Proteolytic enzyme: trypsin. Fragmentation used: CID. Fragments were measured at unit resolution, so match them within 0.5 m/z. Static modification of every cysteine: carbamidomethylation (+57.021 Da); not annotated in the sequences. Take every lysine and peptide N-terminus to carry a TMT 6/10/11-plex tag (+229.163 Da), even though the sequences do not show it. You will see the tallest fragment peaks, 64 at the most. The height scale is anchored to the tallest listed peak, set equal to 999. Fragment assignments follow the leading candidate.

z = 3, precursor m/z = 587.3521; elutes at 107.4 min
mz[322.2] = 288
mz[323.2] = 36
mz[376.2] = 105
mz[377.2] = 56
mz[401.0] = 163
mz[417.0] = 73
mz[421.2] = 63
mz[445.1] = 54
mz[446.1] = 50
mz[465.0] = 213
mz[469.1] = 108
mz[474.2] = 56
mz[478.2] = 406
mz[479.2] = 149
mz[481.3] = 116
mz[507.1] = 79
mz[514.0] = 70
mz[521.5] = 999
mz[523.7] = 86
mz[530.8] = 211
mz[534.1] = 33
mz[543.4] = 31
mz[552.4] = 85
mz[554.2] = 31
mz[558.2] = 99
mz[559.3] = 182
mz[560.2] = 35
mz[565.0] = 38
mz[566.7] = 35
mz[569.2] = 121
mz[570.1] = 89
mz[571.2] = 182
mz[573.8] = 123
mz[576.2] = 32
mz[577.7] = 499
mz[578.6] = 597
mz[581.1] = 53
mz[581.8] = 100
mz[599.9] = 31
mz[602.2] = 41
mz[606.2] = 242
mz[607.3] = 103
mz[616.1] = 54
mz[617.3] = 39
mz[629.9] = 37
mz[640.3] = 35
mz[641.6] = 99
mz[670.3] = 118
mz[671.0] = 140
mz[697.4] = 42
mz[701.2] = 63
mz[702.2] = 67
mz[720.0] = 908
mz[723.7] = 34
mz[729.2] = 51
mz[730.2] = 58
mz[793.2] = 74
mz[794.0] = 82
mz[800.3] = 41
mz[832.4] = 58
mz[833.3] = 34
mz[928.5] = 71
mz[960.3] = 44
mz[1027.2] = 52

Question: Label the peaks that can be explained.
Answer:
322.2	y2
421.2	y3
465.0	b6 2+
478.2	y4
479.2	y4 13C
481.3	y8 2+
521.5	b7 2+
530.8	y9 2+
554.2	b3
577.7	b8 2+
606.2	y5
607.3	y5 13C
670.3	b10 2+
701.2	b4
720.0	b11 2+
794.0	b12 2+
800.3	b5
832.4	y7
833.3	y7 13C
928.5	b6

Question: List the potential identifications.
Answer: QPVFVQLLQGVFR, 0.99

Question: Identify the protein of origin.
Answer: Inositol 1,4,5-trisphosphate-gated calcium channel ITPR1 (Itpr1, P11881), residues 1505 to 1517.

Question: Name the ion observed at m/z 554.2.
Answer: At m/z 554.2 the ion is b3, which denotes the first 3 residues (QPV), charge 1+.